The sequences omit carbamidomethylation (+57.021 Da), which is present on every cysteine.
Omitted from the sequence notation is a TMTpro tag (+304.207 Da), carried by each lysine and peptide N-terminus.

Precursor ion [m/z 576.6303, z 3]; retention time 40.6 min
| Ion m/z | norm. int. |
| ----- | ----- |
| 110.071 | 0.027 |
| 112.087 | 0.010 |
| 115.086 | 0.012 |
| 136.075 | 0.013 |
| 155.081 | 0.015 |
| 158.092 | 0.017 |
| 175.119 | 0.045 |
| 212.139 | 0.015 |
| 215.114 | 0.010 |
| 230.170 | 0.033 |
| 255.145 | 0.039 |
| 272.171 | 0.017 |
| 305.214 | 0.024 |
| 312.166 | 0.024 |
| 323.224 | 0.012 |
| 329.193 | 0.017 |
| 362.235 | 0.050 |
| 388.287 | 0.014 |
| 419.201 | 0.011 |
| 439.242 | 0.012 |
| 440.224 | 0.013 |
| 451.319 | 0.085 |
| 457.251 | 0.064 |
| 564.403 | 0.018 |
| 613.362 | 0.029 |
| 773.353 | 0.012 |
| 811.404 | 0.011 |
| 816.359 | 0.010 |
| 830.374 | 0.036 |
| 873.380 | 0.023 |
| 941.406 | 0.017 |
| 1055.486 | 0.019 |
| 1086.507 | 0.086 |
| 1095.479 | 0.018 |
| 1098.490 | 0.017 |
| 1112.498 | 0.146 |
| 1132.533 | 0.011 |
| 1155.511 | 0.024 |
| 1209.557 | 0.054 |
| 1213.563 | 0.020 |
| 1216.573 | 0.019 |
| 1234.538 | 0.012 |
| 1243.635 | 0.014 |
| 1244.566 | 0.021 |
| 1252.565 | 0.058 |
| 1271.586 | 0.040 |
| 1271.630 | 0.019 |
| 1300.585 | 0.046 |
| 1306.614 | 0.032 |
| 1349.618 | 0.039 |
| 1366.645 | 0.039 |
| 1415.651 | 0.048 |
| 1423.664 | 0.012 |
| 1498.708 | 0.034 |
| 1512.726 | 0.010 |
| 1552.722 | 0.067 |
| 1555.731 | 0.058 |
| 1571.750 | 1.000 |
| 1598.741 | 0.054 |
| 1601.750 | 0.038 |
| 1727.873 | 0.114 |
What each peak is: 175.119 is y1 +R, 272.171 is y2 +P, 329.193 is y3 +G, 457.251 is y4 +Q, 1366.645 is y14, 362.235 is b1 +G, 613.362 is b4 +PPG, 1271.630 is b11, 158.092 is y1-NH3, 255.145 is y2-NH3, 312.166 is y3-NH3, 439.242 is y4-H2O, 440.224 is y4-NH3, 816.359 is y8-NH3, 873.380 is y9-NH3, 1098.490 is y11-NH3, 1155.511 is y12-NH3, 1252.565 is y13-NH3, 1349.618 is y14-NH3, 1243.635 is a11, 1727.873 is parent, 112.087 is imm R-NH3, 305.214 is whole tag
Matches:
* GPPGPQGPAGEQGPR with a sodium ion in place of a proton (+21.982 Da) (unlocalised) | about even

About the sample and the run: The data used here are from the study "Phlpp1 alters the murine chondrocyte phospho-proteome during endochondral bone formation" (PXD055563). Sample from Mus musculus. Experimental condition: material: chondrocytes; extract: total protein (unenriched); fraction: 05. The peptides result from digestion with trypsin. Spectra from Orbitrap Fusion Lumos.